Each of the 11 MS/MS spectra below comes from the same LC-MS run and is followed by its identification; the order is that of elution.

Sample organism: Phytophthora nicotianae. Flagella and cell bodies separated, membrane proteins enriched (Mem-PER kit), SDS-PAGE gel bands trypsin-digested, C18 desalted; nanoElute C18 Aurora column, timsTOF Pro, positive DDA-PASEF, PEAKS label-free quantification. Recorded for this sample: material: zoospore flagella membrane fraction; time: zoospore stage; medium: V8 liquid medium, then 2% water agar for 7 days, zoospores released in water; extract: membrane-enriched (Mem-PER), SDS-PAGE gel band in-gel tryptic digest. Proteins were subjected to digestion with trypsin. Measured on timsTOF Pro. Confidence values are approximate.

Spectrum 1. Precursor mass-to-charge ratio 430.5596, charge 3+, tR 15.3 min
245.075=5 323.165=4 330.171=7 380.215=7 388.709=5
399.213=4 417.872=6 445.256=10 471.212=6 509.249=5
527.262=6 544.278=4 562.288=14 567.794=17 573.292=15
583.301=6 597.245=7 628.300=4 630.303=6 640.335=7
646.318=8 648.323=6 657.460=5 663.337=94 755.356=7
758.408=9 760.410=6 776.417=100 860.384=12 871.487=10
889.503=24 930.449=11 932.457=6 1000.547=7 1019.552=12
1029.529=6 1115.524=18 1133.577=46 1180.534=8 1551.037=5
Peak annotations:
562.288  y5
663.337  y6
776.417  y7
388.709  y7 2+
889.503  y8
445.256  y8 2+
1133.577  y10
544.278  y5-H2O
646.318  y6-NH3
323.165  y6-H2O 2+
758.408  y7-H2O
871.487  y8-H2O
1000.547  y9-H2O
330.171  internal-LTD
Likeliest peptide: GVDEILTDKDGK (0.90)
Molecular formula: C54H92N14O22
Calculated mass: 1288.6511 Da
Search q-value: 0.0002

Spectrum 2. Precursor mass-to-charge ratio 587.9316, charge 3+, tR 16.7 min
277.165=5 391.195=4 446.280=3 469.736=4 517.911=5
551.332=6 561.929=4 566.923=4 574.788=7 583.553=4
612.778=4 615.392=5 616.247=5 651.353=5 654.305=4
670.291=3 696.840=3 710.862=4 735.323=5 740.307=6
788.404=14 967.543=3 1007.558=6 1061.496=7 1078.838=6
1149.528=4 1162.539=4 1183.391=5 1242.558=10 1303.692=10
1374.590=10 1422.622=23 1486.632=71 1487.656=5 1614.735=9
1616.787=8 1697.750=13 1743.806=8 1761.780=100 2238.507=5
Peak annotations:
651.353  y5
788.404  y6
1242.558  y10
1614.735  y13
391.195  b3
1486.632  b12
1061.496  y9-H2O
612.778  y10-H2O 2+
1422.622  y12-CH4SO
1761.780  precursor
Likeliest peptide: FKDEYGSM[Oxidation]HFLDTR (0.90)
Molecular formula: C78H112N20O25S
Calculated mass: 1760.7828 Da
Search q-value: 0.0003

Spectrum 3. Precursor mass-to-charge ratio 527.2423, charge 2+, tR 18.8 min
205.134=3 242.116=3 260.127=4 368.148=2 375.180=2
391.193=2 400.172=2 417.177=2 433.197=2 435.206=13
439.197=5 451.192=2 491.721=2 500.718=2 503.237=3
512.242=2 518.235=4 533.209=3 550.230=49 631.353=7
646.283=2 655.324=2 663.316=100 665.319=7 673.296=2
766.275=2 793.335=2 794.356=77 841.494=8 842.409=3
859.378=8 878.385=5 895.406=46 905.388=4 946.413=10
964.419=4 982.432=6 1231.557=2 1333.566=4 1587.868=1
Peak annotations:
435.206  y3
550.230  y4
663.316  y5
794.356  y6
895.406  y7
982.432  y8
491.721  y8 2+
260.127  b3
533.209  y4-NH3
646.283  y5-NH3
878.385  y7-NH3
439.197  y7-H2O 2+
964.419  y8-H2O
242.116  b3-H2O
518.235  precursor-H2O 2+
Likeliest peptide: ASTMLDEMR (0.99)
Molecular formula: C41H72N12O16S2
Calculated mass: 1052.4631 Da
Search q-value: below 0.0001

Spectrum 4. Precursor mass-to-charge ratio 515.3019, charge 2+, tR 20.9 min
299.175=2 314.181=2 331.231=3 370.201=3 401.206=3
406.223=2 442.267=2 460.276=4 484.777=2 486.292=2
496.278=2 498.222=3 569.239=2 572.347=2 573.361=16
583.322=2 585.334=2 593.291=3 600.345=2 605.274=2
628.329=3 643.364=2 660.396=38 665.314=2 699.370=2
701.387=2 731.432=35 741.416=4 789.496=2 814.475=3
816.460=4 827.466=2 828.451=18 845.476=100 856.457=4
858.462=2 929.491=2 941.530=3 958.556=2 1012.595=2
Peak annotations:
331.231  y3
460.276  y4
573.361  y5
660.396  y6
731.432  y7
845.476  y8
958.556  y9
299.175  b3
699.370  b7
442.267  y4-H2O
643.364  y6-NH3
827.466  y8-H2O
828.451  y8-NH3
941.530  y9-NH3
401.206  internal-ASLE
Likeliest peptide: ALNASLEIAK (0.99)
Molecular formula: C45H80N12O15
Calculated mass: 1028.5866 Da
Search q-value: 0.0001

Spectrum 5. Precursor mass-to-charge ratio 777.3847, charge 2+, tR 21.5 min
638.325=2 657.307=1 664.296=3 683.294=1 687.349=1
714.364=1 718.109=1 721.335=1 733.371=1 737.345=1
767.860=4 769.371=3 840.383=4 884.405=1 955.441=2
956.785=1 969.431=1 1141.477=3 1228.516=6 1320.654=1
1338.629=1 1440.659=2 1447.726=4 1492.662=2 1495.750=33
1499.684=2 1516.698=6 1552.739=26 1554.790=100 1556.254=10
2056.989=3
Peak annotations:
638.325  y5
840.383  y7
969.431  y8
1141.477  y10
1228.516  y11
664.296  y12 2+
1440.659  y13
714.364  b7
Likeliest peptide: LLVSGDESDYSNVR (0.90)
Molecular formula: C65H104N18O26
Calculated mass: 1552.7369 Da
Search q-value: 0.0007

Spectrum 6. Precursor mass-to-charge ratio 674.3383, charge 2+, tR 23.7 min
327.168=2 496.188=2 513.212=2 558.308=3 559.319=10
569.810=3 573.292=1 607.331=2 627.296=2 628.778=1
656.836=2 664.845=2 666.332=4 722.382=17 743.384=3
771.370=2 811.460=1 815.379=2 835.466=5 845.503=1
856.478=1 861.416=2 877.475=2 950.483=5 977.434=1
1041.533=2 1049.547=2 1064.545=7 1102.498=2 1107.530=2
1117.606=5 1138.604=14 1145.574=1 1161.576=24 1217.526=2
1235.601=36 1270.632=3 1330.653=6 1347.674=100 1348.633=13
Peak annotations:
559.319  y5
722.382  y6
835.466  y7
950.483  y8
1064.545  y9
1161.576  y10
513.212  b4
1102.498  b9
496.188  b4-NH3
1347.674  precursor
Likeliest peptide: WPNDIYANQVK (0.99)
Molecular formula: C62H90N16O18
Calculated mass: 1346.6619 Da
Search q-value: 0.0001

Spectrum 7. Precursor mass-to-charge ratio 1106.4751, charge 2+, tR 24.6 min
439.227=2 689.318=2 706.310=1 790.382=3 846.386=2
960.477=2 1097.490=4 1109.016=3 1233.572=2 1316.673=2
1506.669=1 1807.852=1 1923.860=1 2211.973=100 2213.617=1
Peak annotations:
439.227  y3
689.318  y5
960.477  y8
1233.572  y11
1506.669  y14
706.310  b7
1097.490  precursor-H2O 2+
2211.973  precursor
Likeliest peptide: TADVAM[Oxidation]TSADDSAGLTSYYEK (0.90)
Molecular formula: C92H142N22O39S
Calculated mass: 2210.9525 Da
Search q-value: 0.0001

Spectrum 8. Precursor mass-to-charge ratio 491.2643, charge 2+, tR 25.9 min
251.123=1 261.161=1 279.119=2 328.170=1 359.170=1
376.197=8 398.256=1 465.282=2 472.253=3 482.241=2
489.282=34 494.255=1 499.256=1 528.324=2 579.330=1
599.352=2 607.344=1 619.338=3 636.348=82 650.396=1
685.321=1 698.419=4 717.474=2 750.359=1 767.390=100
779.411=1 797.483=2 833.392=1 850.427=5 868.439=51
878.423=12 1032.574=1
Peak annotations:
376.197  y3
489.282  y4
636.348  y5
767.390  y6
868.439  y7
359.170  y3-NH3
472.253  y4-NH3
750.359  y6-NH3
850.427  y7-H2O
328.170  b3-H2O
251.123  internal-MF-CO
261.161  internal-FL
279.119  internal-MF
Likeliest peptide: LTMFLSNR (0.99)
Molecular formula: C43H72N12O12S
Calculated mass: 980.5113 Da
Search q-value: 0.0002

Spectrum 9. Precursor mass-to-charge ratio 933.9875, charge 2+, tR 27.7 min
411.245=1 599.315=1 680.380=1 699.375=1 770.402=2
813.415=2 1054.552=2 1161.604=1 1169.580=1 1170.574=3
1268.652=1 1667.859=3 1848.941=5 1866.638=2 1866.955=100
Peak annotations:
411.245  y3
770.402  y6
1054.552  y9
1169.580  y10
1268.652  y11
1667.859  y16
599.315  b7
813.415  b9
680.380  b8-H2O
1866.955  precursor
Likeliest peptide: AQGAASLVDGQVEVMVHR (0.90)
Molecular formula: C78H131N25O26S
Calculated mass: 1865.9418 Da
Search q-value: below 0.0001

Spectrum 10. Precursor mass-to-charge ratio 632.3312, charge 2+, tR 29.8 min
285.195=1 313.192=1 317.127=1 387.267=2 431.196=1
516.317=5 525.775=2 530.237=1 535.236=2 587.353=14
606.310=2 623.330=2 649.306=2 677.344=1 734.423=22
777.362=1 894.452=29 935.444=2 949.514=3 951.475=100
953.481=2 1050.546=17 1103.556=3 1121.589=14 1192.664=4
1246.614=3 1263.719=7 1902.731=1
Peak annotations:
387.267  y3
516.317  y4
587.353  y5
734.423  y6
894.452  y7
951.475  y8
1050.546  y9
525.775  y9 2+
1121.589  y10
313.192  b4
530.237  b6
1103.556  y10-H2O
285.195  a4
623.330  precursor-H2O 2+
317.127  internal-VGC[Carbamidomethyl]
Likeliest peptide: AAAVGC[Carbamidomethyl]FAEVLR (0.99)
Molecular formula: C55H90N16O16S
Calculated mass: 1262.6441 Da
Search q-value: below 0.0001

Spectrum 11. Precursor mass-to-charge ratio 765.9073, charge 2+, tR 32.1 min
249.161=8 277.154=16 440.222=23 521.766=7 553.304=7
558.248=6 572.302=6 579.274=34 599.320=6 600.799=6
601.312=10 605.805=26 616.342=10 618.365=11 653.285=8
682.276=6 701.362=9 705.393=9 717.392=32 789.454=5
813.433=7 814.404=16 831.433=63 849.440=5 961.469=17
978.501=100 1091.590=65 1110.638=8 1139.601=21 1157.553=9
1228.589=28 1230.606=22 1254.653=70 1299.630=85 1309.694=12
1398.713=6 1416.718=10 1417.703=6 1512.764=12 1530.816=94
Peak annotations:
616.342  y5
717.392  y6
831.433  y7
978.501  y8
1091.590  y9
1254.653  y10
1417.703  y11
277.154  b2
440.222  b3
553.304  b4
814.404  b6
599.320  y5-NH3
813.433  y7-H2O
961.469  y8-NH3
249.161  a2
Likeliest peptide: LYYLFNTNLQNK (0.99)
Molecular formula: C72H107N17O20
Calculated mass: 1529.7878 Da
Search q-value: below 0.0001